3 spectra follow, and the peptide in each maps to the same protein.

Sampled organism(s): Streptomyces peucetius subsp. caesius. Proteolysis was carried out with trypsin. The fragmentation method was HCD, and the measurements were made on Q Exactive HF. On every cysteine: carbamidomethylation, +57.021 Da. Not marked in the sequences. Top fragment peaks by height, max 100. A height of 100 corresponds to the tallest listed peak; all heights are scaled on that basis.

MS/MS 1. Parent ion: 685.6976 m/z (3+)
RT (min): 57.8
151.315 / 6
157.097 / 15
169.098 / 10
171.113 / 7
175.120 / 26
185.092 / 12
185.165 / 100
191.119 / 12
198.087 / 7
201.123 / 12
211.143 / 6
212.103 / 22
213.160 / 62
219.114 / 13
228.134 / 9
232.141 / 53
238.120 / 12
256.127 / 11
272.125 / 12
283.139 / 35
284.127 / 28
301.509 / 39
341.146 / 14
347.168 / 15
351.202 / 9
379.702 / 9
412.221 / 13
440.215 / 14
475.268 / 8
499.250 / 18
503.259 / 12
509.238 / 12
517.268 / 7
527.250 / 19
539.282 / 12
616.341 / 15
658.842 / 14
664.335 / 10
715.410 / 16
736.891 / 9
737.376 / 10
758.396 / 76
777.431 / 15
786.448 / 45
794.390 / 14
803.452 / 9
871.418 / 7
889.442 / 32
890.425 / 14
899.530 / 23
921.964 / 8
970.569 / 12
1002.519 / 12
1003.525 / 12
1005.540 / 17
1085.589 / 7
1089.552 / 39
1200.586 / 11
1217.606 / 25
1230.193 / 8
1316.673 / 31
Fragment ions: y1 at 175.120, y2 at 232.141, y3 at 347.168, y4 at 475.268, y6 at 758.396, y6++ at 379.702, y7 at 889.442, y8 at 1002.519, y9 at 1089.552, y10 at 1217.606, y11 at 1316.673, y11++ at 658.842, y13++ at 736.891, y17++ at 921.964, b2 at 213.160, y7-H2O at 871.418, y10-NH3 at 1200.586, a2 at 185.165, internal GV at 157.097, internal PA at 169.098, internal SP at 185.092, internal IS at 201.123, internal VQ at 228.134, internal DGV at 272.125, internal PAD at 284.127, internal PADG at 341.146, internal PADGV at 440.215, internal PADGVV at 539.282, y8 isotope at 1003.525
Ranking:
  VISPADGVVQSIMPWKDGR (prob. 0.99)

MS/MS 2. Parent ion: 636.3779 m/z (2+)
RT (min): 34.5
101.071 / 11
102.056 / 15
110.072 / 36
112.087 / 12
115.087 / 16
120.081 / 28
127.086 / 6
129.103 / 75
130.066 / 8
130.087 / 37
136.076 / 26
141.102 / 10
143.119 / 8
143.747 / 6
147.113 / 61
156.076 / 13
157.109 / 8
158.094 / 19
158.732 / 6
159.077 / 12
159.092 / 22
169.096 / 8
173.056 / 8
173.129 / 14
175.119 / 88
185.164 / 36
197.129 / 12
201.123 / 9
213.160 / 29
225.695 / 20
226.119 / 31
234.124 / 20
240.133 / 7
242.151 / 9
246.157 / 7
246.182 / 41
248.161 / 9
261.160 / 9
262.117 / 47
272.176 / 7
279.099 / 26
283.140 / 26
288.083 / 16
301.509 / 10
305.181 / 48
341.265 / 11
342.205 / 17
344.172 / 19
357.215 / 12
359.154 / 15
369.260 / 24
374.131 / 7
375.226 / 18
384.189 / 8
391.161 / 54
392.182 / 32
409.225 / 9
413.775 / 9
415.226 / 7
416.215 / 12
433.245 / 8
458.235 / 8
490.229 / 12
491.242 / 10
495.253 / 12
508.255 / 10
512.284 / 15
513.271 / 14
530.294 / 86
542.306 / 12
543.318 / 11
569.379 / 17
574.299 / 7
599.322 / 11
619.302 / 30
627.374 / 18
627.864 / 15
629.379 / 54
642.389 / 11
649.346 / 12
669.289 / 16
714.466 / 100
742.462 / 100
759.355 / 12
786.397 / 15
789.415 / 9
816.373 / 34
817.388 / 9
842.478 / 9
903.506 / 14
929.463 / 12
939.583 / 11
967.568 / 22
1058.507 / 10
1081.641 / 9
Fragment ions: y1 at 147.113, y2 at 248.161, y3 at 305.181, y4 at 433.245, y5 at 530.294, y8 at 903.506, b3 at 369.260, b5 at 629.379, b6 at 742.462, b8 at 967.568, y1-H2O at 129.103, y1-NH3 at 130.087, y4-H2O at 415.226, y4-NH3 at 416.215, y5-H2O at 512.284, y5-NH3 at 513.271, y7-NH3 at 789.415, a3 at 341.265, a6 at 714.466, a8 at 939.583, p-H2O++ at 627.374, p-NH3++ at 627.864, internal PQG at 283.140, internal PQGT at 384.189, internal PYIPQ at 599.322, Q immonium at 101.071, R-NH3 immonium at 112.087, Y immonium at 136.076
Ranking:
  RIVPYIPQGTK (prob. 0.99)

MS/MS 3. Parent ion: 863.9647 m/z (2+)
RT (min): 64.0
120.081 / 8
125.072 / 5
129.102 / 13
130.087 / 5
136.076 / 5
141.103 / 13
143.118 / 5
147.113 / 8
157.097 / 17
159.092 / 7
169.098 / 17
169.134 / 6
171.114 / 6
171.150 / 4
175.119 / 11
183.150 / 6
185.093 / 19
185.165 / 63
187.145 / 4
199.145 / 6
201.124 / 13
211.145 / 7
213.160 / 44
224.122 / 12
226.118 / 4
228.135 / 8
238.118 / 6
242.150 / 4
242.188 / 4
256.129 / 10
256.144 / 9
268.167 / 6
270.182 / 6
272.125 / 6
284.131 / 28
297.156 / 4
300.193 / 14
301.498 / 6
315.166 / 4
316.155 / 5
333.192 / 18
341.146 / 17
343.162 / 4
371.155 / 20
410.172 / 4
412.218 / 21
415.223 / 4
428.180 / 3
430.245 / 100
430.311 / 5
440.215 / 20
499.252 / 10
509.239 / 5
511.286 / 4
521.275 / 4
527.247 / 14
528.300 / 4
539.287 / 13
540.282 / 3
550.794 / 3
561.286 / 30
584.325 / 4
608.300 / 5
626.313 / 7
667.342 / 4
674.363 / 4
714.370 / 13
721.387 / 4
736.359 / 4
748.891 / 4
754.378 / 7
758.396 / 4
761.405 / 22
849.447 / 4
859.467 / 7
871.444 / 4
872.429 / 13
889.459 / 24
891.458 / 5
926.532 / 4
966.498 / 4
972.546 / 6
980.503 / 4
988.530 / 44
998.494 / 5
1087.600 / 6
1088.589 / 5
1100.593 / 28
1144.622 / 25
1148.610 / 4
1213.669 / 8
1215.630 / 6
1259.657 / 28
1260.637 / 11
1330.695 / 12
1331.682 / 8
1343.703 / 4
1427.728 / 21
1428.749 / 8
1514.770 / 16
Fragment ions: y1 at 147.113, y2 at 333.192, y3 at 430.245, y4 at 561.286, y5 at 674.363, y6 at 761.405, y7 at 889.459, y8 at 988.530, y9 at 1087.600, y10 at 1144.622, y11 at 1259.657, y12 at 1330.695, y13 at 1427.728, y13++ at 714.370, y14 at 1514.770, b2 at 213.160, b3 at 300.193, y1-H2O at 129.102, y1-NH3 at 130.087, y7-H2O at 871.444, y7-NH3 at 872.429, y14-H2O++ at 748.891, b8-H2O at 721.387, a2 at 185.165, internal PA-CO at 141.103, internal GV at 157.097, internal PA at 169.098, internal VV-CO at 171.150, internal SP at 185.093, internal VV at 199.145, internal IS at 201.124, internal VQ at 228.135, internal SPA-H2O at 238.118, internal SPA at 256.129, internal DGV at 272.125, internal VQS-H2O at 297.156, internal VQS at 315.166, internal PADG at 341.146, internal ADGV at 343.162, internal SPAD at 371.155, internal PADGV at 440.215, internal PADGVV at 539.287, W immonium at 159.092
Ranking:
  VISPADGVVQSIMPWK (prob. 0.99)

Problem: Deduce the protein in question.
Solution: Phosphatidylserine decarboxylase proenzyme (psd, A0ABY6II08).

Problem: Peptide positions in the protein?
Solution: VISPADGVVQSIMPWK (76-91), VISPADGVVQSIMPWKDGR (76-94), RIVPYIPQGTK (164-174).

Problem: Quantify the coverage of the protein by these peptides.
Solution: 14% (30 of 218 residues).